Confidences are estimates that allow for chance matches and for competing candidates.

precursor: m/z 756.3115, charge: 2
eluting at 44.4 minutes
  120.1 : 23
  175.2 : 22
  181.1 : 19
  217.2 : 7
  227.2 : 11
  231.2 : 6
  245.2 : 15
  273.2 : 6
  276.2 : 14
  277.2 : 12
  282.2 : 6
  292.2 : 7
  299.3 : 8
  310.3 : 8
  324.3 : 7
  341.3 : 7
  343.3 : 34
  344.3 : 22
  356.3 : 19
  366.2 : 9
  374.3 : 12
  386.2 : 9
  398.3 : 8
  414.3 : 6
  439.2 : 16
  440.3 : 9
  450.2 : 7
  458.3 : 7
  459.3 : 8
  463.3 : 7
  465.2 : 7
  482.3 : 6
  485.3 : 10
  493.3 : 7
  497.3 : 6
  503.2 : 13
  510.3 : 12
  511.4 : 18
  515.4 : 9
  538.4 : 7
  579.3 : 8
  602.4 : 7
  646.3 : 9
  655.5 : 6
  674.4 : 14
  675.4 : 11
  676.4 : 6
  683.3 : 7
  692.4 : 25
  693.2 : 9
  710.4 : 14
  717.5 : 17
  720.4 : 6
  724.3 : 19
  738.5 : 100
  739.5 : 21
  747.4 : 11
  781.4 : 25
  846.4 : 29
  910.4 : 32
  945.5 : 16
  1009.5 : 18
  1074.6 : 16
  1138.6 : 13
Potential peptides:
1. M(+15.99)PEEVEAMEM(+15.99)QR 98%
Calculated mass: 1510.6102 Da | Error: -1.2 ppm | Measured neutral mass: 1510.608 Da | Order taken from the database: M1-P2, M10-Q11
Peak assignments:
  120.1 : 23 "a1"
  175.2 : 22 "y1"
  181.1 : 19 "none"
  217.2 : 7 "a2"
  227.2 : 11 "b2-H2O"
  231.2 : 6 "none"
  245.2 : 15 "b2"
  273.2 : 6 "none"
  276.2 : 14 "none"
  277.2 : 12 "none"
  282.2 : 6 "none"
  292.2 : 7 "none"
  299.3 : 8 "none"
  310.3 : 8 "none"
  324.3 : 7 "none"
  341.3 : 7 "none"
  343.3 : 34 "none"
  344.3 : 22 "none"
  356.3 : 19 "b3-H2O"
  366.2 : 9 "none"
  374.3 : 12 "b3"
  386.2 : 9 "none"
  398.3 : 8 "none"
  414.3 : 6 "none"
  439.2 : 16 "none"
  440.3 : 9 "none"
  450.2 : 7 "y3"
  458.3 : 7 "none"
  459.3 : 8 "none"
  463.3 : 7 "none"
  465.2 : 7 "none"
  482.3 : 6 "none"
  485.3 : 10 "b4-H2O"
  493.3 : 7 "none"
  497.3 : 6 "none"
  503.2 : 13 "b4"
  510.3 : 12 "none"
  511.4 : 18 "none"
  515.4 : 9 "none"
  538.4 : 7 "none"
  579.3 : 8 "y4"
  602.4 : 7 "b5"
  646.3 : 9 "none"
  655.5 : 6 "none"
  674.4 : 14 "none"
  675.4 : 11 "none"
  676.4 : 6 "none"
  683.3 : 7 "none"
  692.4 : 25 "y5-H2O"
  693.2 : 9 "none"
  710.4 : 14 "y5"
  717.5 : 17 "none"
  720.4 : 6 "none"
  724.3 : 19 "none"
  738.5 : 100 "none"
  739.5 : 21 "none"
  747.4 : 11 "p-H2O²⁺"
  781.4 : 25 "y6"
  846.4 : 29 "none"
  910.4 : 32 "y7"
  945.5 : 16 "none"
  1009.5 : 18 "y8"
  1074.6 : 16 "none"
  1138.6 : 13 "y9"

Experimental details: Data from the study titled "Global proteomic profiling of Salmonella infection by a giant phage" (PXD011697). Sample details: organism: Salmonella enterica serovar Typhimurium; material: cells; medium: M9CA medium with glucose. The sample was digested using trypsin. The data come from Orbitrap Fusion Lumos. The fragment scans are low resolution (about ±0.5 m/z).